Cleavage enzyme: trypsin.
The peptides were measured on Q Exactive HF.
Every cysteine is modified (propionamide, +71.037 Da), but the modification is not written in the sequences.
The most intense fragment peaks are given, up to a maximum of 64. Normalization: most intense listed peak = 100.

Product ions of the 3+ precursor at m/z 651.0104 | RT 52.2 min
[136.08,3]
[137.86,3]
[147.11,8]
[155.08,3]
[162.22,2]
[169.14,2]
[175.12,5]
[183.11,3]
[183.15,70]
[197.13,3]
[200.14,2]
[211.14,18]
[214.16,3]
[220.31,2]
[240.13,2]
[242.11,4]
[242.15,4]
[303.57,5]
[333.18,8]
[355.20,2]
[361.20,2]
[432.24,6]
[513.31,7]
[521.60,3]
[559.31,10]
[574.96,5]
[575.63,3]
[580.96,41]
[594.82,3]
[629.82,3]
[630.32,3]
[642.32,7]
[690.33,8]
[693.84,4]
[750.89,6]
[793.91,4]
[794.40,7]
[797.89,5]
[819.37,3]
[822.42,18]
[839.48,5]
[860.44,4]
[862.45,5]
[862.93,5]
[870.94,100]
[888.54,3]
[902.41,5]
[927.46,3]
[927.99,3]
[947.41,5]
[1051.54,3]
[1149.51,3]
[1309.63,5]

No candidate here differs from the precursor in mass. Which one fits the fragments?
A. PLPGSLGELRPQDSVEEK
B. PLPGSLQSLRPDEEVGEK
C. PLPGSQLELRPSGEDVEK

PLPGSLQSLRPDEEVGEK, candidate B. How many b and y ions does each candidate match? 6 for A, 11 for B and 6 for C.

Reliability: confident
What each peak is: 147.11 is y1, 155.08 is internal-PG, 183.15 is a2, 211.14 is b2, 214.16 is internal-LQ-28, 242.11 is internal-PGS, 242.15 is internal-LQ, 333.18 is y3, 355.20 is internal-LPGS, 432.24 is y4, 580.96 is y16^3+, 629.82 is y11^2+, 630.32 is y11^2+ isotope, 690.33 is y6, 693.84 is y12^2+, 793.91 is y14^2+, 822.42 is y15^2+, 870.94 is y16^2+, 902.41 is y8